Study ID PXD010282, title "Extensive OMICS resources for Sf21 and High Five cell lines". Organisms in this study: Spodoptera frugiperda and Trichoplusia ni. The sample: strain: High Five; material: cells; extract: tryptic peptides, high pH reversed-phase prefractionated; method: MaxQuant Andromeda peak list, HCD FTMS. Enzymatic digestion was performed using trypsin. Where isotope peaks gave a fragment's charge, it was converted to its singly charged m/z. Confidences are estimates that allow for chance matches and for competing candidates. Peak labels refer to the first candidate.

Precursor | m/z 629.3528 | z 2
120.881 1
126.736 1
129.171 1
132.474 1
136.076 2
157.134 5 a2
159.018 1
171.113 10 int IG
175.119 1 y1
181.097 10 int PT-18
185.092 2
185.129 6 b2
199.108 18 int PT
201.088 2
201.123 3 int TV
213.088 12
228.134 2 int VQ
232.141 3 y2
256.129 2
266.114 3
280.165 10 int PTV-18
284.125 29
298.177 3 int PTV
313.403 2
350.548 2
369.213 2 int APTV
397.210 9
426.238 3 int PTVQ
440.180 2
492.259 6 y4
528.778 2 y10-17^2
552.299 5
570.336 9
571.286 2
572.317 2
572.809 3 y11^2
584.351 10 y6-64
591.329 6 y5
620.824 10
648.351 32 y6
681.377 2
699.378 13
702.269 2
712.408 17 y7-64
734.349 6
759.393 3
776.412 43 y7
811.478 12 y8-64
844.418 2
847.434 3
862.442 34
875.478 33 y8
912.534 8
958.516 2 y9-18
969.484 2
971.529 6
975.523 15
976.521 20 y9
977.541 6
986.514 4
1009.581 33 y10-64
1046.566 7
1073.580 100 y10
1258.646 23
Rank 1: IAPTVQGVM[Oxidation]IGR
Confidence: 0.99
PTMs: oxidation on M9
Molecular formula: C54H96N16O16S
Calculated monoisotopic mass: 1256.6911 Da
Error: -0.0 ppm
Intensity explained: 63%
Bonds covered: 10 of 11
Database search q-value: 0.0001
Neutral mass: 1256.691 Da